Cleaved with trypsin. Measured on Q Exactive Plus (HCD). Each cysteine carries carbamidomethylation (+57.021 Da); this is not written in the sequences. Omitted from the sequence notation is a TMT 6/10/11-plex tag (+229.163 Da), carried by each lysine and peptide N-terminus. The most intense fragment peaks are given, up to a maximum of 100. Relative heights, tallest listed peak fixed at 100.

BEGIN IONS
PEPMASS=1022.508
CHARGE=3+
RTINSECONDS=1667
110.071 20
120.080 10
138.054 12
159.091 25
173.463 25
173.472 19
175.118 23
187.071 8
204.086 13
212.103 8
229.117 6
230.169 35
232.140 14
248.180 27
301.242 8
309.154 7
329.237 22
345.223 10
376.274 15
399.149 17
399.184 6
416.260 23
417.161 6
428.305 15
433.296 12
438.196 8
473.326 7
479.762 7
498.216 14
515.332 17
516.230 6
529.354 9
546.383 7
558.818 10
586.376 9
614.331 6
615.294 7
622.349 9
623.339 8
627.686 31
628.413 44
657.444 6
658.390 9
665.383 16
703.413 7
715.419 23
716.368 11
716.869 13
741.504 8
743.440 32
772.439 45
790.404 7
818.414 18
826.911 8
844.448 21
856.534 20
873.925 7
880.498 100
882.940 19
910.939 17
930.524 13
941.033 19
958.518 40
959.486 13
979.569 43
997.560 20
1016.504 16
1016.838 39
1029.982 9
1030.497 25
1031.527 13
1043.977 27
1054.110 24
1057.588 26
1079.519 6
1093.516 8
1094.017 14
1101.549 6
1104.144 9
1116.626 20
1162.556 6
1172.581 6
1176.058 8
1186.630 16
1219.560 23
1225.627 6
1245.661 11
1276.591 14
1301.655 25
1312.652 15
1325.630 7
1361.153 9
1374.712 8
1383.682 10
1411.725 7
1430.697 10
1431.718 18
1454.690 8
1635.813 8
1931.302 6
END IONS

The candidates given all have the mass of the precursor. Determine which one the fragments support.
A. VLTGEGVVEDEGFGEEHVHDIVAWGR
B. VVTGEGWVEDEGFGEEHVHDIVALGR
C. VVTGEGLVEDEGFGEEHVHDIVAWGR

Final answer: B, VVTGEGWVEDEGFGEEHVHDIVALGR.

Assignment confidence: confident
Annotated peaks: 175.12 = y1+, 232.14 = y2+, 345.22 = y3+, 416.26 = y4+, 515.33 = y5+, 628.41 = y6+, 743.44 = y7+, 880.50 = y8+, 979.57 = y9+, 1116.63 = y10+, 558.82 = y10++, 1245.66 = y11+, 623.34 = y11++, 1374.71 = y12+, 1431.72 = y13+, 716.37 = y13++, 1635.81 = y15+, 818.41 = y15++, 882.94 = y16++, 1176.06 = y21++, 329.24 = b1+, 428.31 = b2+, 529.35 = b3+, 586.38 = b4+, 715.42 = b5+, 772.44 = b6+, 958.52 = b7+, 1057.59 = b8+, 1186.63 = b9+, 1301.66 = b10+, 1430.70 = b11+, 1043.98 = b17++, 1093.52 = b18++, 1219.56 = b20++, 1325.63 = b22++, 1361.15 = b23++, 614.33 = y11-H2O++, 873.93 = y16-H2O++, 301.24 = a1+, 930.52 = a7+, 1016.50 = parent-H2O+++, 1016.84 = parent-NH3+++, 187.07 = GE internal, 229.12 = VE internal, 110.07 = immonium H, 120.08 = immonium F, 159.09 = immonium W, 230.17 = cleaved tag, 716.87 = y13++ isotope, 1094.02 = b18++ isotope